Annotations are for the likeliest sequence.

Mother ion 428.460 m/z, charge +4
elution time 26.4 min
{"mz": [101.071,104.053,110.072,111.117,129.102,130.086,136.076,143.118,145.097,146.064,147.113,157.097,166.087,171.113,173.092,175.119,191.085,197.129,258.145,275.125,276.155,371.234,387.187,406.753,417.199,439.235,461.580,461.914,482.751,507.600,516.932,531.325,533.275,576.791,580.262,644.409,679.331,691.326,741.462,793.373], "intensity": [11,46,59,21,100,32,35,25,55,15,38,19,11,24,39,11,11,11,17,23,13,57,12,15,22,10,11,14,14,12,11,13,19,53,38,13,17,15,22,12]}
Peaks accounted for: 147.11 [y1]; 276.16 [y2]; 691.33 [y6]; 275.13 [b2]; 417.20 [b4]; 580.26 [b5]; 679.33 [b6]; 793.37 [b7]; 129.10 [y1-H2O]; 130.09 [y1-NH3]; 258.15 [y2-H2O]; 387.19 [y3-H2O]; 110.07 [imm H]; 136.08 [imm Y]
Putative peptide: HHAAYVNNLNATEEK
Probability: 99%
Elemental formula: C73H111N23O25 | Intensity explained: 43% | Observed mass: 1709.811 Da | Order not shown by the fragments: N8-L9, N10-E13

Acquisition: Source organism: Mus musculus. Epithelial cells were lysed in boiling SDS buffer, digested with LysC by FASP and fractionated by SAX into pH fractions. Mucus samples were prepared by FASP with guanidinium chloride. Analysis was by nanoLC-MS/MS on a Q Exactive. The sample: fraction: SAX fraction pH 11. The spectra were recorded with HCD fragmentation.